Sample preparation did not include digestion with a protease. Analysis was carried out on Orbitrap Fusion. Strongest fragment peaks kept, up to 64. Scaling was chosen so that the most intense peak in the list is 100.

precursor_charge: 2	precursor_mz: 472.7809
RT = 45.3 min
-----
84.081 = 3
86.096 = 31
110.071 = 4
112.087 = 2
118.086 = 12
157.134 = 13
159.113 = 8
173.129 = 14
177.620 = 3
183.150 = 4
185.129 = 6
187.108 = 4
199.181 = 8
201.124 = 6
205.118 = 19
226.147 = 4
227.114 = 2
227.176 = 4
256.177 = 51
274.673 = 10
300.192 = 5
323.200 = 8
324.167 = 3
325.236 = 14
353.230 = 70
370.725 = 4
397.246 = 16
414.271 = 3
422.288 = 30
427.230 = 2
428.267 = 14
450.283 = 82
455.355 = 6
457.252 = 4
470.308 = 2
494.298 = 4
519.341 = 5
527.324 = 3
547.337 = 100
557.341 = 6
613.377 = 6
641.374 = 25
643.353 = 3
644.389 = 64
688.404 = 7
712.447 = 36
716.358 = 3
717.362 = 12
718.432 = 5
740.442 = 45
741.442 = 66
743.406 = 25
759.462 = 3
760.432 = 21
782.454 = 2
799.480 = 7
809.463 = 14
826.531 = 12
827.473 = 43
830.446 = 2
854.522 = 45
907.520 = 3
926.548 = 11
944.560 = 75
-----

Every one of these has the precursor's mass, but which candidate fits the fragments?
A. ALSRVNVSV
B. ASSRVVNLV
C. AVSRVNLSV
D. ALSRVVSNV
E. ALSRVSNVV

Choose A, ALSRVNVSV.

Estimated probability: 99%
Ions assigned: immonium L/I (86.096); immonium R-NH3 (112.087); y1 (118.086); a2 (157.134); b2 (185.129); y2-H2O (187.108); y2 (205.118); b7++ (370.725); SRVN internal (457.252); a6 (613.377); b6 (641.374); a7 (712.447); b7 (740.442); y7-NH3 (743.406); y7 (760.432); a8 (799.480); b8-H2O (809.463); b8 (827.473)
Likely also present: RVPPPPPIA (2+, m/z 472.29): b2 (256.177); y3 (300.192); b3 (353.230); y4 (397.246); b4 (450.283); y5 (494.298); b5 (547.337); b6 (644.389); y7 (688.404); b7 (741.442); b8 (854.522)